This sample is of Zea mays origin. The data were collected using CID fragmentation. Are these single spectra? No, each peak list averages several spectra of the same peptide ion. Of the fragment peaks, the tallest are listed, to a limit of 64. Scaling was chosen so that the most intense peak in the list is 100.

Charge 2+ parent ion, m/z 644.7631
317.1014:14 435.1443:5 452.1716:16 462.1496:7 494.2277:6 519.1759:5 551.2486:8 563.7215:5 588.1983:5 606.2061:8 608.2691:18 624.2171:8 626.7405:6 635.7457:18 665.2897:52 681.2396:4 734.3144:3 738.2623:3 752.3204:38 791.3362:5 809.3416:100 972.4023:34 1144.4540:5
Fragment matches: y4 = 494.2277, y5 +G = 551.2486, y6 +G = 608.2691, y7 +G = 665.2897, y8 +S = 752.3204, y9 +G = 809.3416, y10 +Y = 972.4023, y12 +GD = 1144.4540, b4 = 317.1014, b7 +YGS = 624.2171, b8 +G = 681.2396, b9 +G = 738.2623, y8-H2O = 734.3144, y9-H2O = 791.3362, y12-H2O++ = 563.7215, b6-H2O = 519.1759, b7-H2O = 606.2061, prec-H2O++ = 635.7457
First choice: GSGDYGSGGGGFDR
Reliability: almost certain
Runners-up: nothing close
Formula: C52H73N17O22; Share of listed intensity explained: 90%